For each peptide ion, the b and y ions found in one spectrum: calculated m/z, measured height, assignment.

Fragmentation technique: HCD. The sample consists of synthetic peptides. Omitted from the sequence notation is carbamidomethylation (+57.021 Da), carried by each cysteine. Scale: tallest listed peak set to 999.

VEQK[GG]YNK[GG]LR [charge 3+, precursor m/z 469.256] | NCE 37
175.119 529 y1
229.118 240 b2
288.203 500 y2
357.177 70 b3
525.296 50 y6++
530.341 440 y3
599.315 60 b4
616.325 70 b8++
644.384 839 y4
762.378 30 b5
807.447 999 y5
1049.585 140 y6

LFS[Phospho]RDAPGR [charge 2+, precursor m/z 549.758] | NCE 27
175.119 150 y1
261.160 50 b2
329.193 320 y3
336.183 310 y6++
400.230 999 y4
419.682 130 y7++
515.257 120 y5
699.286 260 b5
770.323 150 b6

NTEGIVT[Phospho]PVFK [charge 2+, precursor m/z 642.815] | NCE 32
147.113 659 y1
216.098 619 b2
294.181 260 y2
345.140 120 b3
402.162 140 b4
490.302 999 y4
515.246 90 b5
671.316 120 y5
770.385 390 y6
940.490 569 y8
1069.533 170 y9

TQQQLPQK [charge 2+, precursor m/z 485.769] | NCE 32
147.113 90 y1
230.114 410 b2
275.171 70 y2
358.172 60 b3
371.216 20 y6++
372.224 999 y3
485.308 200 y4
486.231 60 b4
599.315 40 b5
613.367 110 y5
741.425 400 y6
869.484 20 y7

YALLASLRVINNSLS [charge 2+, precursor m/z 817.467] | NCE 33
219.134 100 y2
235.108 999 b2
348.192 749 b3
444.769 20 b8++
461.276 90 b4
532.313 40 b5
607.866 20 b11++
619.345 20 b6
664.888 30 b12++
708.404 30 b13++
888.530 130 b8
902.505 110 y8
987.599 130 b9
1015.589 80 y9
1100.683 270 b10
1102.621 270 y10
1173.659 370 y11
1214.726 130 b11
1286.743 170 y12
1328.769 70 b12
1399.827 50 y13
1415.801 110 b13

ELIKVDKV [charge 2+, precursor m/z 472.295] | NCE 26
243.134 759 b2
246.181 310 y2
294.689 60 y5++
351.231 320 y6++
356.218 130 b3
361.208 220 y3
407.773 340 y7++
413.755 789 b7++
460.277 420 y4
484.313 30 b4
583.381 140 b5
588.372 879 y5
698.408 290 b6
701.456 999 y6
814.540 50 y7
826.503 420 b7

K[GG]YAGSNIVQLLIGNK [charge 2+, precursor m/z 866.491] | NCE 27
147.113 50 y1
261.156 110 y2
318.177 669 y3
406.208 480 b2
431.261 390 y4
477.246 569 b3
534.267 90 b4
538.280 40 b9++
544.345 280 y5
594.822 90 b10++
621.299 110 b5
651.364 70 b11++
657.429 200 y6
735.342 60 b6
785.488 280 y7
848.426 270 b7
884.556 350 y8
947.495 200 b8
997.640 110 y9
1075.553 120 b9
1111.683 180 y10
1188.637 190 b10
1198.715 160 y11
1255.737 679 y12
1301.721 210 b11
1326.774 999 y13
1414.805 260 b12
1471.827 40 b13
1489.837 160 y14
1585.870 30 b14

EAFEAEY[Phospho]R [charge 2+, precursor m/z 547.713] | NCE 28
175.119 130 y1
201.087 170 b2
348.155 100 b3
418.149 460 y2
447.673 160 y6++
477.198 20 b4
547.191 420 y3
618.228 999 y4
747.271 280 y5
894.339 350 y6

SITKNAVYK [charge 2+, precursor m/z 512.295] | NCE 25
147.113 310 y1
201.123 350 b2
302.171 70 b3
310.176 280 y2
361.713 20 y6++
409.245 20 y3
412.237 749 y7++
430.266 20 b4
468.779 90 y8++
480.282 60 y4
544.309 20 b5
594.325 200 y5
615.346 50 b6
714.414 190 b7
722.420 180 y6
823.467 999 y7
877.478 110 b8

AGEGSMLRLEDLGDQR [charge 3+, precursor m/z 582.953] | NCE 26
129.066 160 b2
258.108 100 b3
294.659 20 y5++
303.178 210 y2
315.130 30 b4
401.697 10 b8++
402.162 10 b5
418.204 20 y3
475.226 180 y4
522.761 20 b10++
551.286 120 y9++
580.274 30 b11++
588.310 110 y5
607.828 180 y10++
673.348 210 y11++
703.337 120 y6
716.864 270 y12++
745.375 999 y13++
809.896 330 y14++
832.380 30 y7
838.407 390 y15++
945.464 30 y8
1044.514 10 b10
1159.541 20 b11

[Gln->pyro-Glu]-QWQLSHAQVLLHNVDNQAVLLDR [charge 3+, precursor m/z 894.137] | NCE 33
175.119 599 y1
290.146 130 y2
298.119 370 b2
403.230 150 y3
426.177 999 b3
481.728 50 b8++
516.314 260 y4
531.262 50 b9++
539.261 120 b4
587.804 20 b10++
615.382 180 y5
626.293 110 b5
686.420 240 y6
697.363 270 y12++
712.875 150 b12++
753.905 60 y13++
763.352 160 b6
769.897 210 b13++
810.447 30 y14++
814.478 120 y7
819.431 50 b14++
834.389 180 b7
859.981 20 y15++
876.944 40 b15++
928.521 450 y8
959.529 80 y17++
962.448 310 b8
997.995 30 b17++
1028.058 90 y18++
1033.514 70 b18++
1043.548 509 y9
1061.516 380 b9
1071.574 90 y19++
1128.116 30 y20++
1142.616 360 y10
1174.600 340 b10
1256.659 529 y11
1287.684 200 b11
1393.718 200 y12
1506.802 70 y13
1619.886 20 y14

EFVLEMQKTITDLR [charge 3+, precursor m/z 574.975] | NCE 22
252.642 30 y4++
277.118 120 b2
288.203 220 y2
309.184 20 y5++
376.187 50 b3
403.230 50 y3
423.756 70 y7++
487.785 70 y8++
489.271 20 b4
504.278 529 y4
553.305 460 y9++
617.362 130 y5
617.827 859 y10++
674.369 999 y11++
718.409 90 y6
723.903 539 y12++
797.437 40 y13++